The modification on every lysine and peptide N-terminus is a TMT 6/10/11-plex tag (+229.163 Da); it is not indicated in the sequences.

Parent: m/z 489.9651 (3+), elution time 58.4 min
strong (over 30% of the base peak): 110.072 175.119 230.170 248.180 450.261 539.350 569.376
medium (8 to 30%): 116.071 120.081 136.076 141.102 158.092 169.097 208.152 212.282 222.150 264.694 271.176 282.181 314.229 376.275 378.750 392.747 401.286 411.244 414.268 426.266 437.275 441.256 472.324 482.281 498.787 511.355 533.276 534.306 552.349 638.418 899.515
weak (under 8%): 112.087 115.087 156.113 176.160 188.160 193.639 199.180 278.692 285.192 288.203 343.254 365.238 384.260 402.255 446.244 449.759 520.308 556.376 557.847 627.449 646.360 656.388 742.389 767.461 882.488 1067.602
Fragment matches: 175.12: y(1); 288.20: y(2); 401.29: y(3); 472.32: y(4); 569.38: y(5); 285.19: y(5)²⁺; 193.64: b(1)²⁺; 222.15: b(2)²⁺; 556.38: b(3); 278.69: b(3)²⁺; 392.75: b(5)²⁺; 899.52: b(6); 450.26: b(6)²⁺; 498.79: b(7)²⁺; 1067.60: b(8); 534.31: b(8)²⁺; 158.09: y(1)-NH3; 271.18: y(2)-NH3; 384.26: y(3)-NH3; 552.35: y(5)-NH3; 426.27: b(2)-NH3; 539.35: b(3)-NH3; 638.42: b(4)-NH3; 767.46: b(5)-NH3; 882.49: b(6)-NH3; 441.26: b(6)-H2O²⁺; 141.10: PA-CO internal; 169.10: PA internal; 282.18: PAL internal; 112.09: immonium R-NH3; 230.17: cleaved tag
ID: RGLVEDPALLR - almost certain
Calculated monoisotopic mass: 1466.8772 Da | Precursor error: -2.5 ppm | Intensity explained: 59% | Taxon: Equus caballus | Observed mass: 1466.873 Da

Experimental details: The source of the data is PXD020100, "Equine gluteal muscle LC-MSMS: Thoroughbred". Organism of origin: Equus caballus. Snap-frozen gluteus medius lysed in RIPA with protease inhibitors, FASP trypsin digestion, TMT11 labelling, fractionation, 125 min PepMap RSLC nanoLC, Q Exactive HF-X, top-20 HCD (120k MS1, 45k MS2). Sample conditions: strain: Thoroughbred; material: gluteus medius muscle; mixed groups: 5 RER-susceptible and 5 control horses in one TMT11 multiplex. Proteins were cut into peptides with trypsin.